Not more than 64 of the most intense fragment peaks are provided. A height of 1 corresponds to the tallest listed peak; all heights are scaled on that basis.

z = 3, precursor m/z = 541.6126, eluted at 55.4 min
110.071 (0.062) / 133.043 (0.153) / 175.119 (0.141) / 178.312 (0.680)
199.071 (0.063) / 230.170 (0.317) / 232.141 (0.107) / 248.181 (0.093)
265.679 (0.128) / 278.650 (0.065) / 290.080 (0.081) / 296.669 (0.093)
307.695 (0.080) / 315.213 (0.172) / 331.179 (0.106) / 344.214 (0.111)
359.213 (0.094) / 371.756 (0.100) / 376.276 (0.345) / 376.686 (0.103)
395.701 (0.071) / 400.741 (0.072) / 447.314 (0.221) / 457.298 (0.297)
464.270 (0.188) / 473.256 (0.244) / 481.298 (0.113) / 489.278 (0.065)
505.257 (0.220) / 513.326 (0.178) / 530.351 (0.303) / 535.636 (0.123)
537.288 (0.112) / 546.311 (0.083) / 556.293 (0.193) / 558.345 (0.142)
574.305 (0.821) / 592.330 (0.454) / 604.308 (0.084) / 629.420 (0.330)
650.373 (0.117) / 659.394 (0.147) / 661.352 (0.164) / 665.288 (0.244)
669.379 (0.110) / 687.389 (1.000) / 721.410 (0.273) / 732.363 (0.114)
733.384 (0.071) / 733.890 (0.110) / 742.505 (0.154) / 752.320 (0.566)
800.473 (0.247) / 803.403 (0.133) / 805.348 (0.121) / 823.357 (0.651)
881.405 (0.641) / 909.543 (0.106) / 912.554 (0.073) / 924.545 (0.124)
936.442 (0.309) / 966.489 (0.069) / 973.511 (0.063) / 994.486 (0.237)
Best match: [TMT6plex]-NETILASC[Carbamidomethyl]C[Carbamidomethyl]LGR (confidence 0.99)
PTMs: a TMT 6/10/11-plex tag on the N-terminus, carbamidomethylation on C8 and carbamidomethylation on C9
Theoretical neutral mass: 1621.8119 Da
Precursor error: +2.5 ppm
Matched intensity: 44%
From protein: Histone-binding protein MSI1 (MSI1, O22467)
Residues: 329-340
Organism: Arabidopsis thaliana
Stretches of unproven order: C9-L10
Annotated peaks: b4 at 687.39; b3 at 574.31; y7 at 823.36; y6 at 752.32; tag ion at 230.17; y8 at 936.44; b5 at 800.47; y5 at 665.29; b2 at 473.26; y4 at 505.26; b3-H2O at 556.29; Imm-C(cam) at 133.04; a4 at 659.39; y1 at 175.12; y7-H2O at 805.35; b1 at 344.21; b4-H2O at 669.38; y2 at 232.14; a3 at 546.31

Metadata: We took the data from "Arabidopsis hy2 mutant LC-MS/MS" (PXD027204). Sample: Arabidopsis thaliana. Experimental condition: strain: Col-4; material: seedlings; genotype: wild type; medium: half-strength Murashige and Skoog, 1% sucrose, agar; fraction: 5. Digestion of the proteins employed trypsin. Peptides were fragmented with HCD and the spectra were recorded on Orbitrap Fusion Lumos.